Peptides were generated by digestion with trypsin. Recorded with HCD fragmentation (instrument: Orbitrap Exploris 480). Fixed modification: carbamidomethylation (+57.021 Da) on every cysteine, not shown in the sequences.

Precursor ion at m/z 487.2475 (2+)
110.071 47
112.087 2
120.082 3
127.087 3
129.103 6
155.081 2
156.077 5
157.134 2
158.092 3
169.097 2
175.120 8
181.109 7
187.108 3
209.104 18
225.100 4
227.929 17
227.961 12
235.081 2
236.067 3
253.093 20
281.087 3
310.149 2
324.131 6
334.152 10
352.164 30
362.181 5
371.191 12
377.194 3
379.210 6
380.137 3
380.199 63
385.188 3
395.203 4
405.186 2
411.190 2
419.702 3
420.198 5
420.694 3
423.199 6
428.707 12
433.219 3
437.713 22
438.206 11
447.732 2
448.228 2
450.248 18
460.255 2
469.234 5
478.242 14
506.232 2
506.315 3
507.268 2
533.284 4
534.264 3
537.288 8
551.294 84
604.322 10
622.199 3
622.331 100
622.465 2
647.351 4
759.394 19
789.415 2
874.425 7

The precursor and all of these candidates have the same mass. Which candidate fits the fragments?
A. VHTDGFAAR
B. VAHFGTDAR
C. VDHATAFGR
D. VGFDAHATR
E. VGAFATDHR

C fits best. Count the b and y ions that match: 3 for A, 3 for B, 11 for C, 3 for D and 3 for E.

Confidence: 0.99
Annotated peaks:
imm. H	110.071
imm. R-NH3	112.087
imm. F	120.082
y1-NH3	158.092
y1	175.120
internal-HA-CO	181.109
a2	187.108
internal-HA	209.104
internal-DH-CO	225.100
internal-DH	253.093
internal-DHA	324.131
b3-H2O	334.152
b3	352.164
y3-NH3	362.181
y7-H2O++	371.191
y3	379.210
y7++	380.199
a4	395.203
b4-H2O	405.186
b4	423.199
y8-H2O++	428.707
y4-NH3	433.219
y8++	437.713
y4	450.248
p-H2O++	478.242
b5-H2O	506.232
y5-H2O	533.284
y5-NH3	534.264
y5	551.294
y6-H2O	604.322
y6	622.331
y7	759.394
y8	874.425